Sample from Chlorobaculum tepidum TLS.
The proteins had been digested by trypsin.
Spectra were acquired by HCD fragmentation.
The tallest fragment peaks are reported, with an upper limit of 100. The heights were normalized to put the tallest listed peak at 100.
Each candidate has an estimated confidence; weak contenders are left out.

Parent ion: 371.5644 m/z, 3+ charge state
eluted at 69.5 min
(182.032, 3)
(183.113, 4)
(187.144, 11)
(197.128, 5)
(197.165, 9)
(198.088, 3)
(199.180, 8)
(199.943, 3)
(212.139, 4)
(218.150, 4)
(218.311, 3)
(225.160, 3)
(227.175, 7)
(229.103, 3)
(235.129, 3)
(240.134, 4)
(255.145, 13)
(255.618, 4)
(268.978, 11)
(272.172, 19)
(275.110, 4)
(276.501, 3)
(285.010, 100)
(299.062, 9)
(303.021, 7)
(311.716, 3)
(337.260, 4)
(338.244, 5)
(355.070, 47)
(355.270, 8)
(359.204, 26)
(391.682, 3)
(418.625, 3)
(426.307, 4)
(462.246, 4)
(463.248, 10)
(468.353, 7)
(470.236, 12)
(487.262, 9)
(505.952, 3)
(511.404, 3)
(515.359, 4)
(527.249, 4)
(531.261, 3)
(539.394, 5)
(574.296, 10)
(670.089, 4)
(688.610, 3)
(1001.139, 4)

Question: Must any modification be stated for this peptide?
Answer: Negative.

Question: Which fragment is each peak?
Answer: y2 = 272.17; y3 = 359.20; y4 = 487.26; y5 = 574.30; b3 = 355.27; b4 = 468.35; b5 = 539.39; y2-NH3 = 255.15; y4-NH3 = 470.24; y4-H2O^2 = 235.13; b2-NH3 = 225.16; b3-H2O = 337.26; b3-NH3 = 338.24

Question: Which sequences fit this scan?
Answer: KLILASQSPR, probability 99%

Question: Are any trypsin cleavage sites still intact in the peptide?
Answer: Yes; the enzyme missed 1, after K1.

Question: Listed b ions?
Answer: b3, b4 and b5.

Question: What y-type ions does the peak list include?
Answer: y2, y3, y4 and y5.

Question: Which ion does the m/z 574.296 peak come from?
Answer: Assignment for m/z 574.296: y5, i.e. the last 5 residues (SQSPR), charge 1+.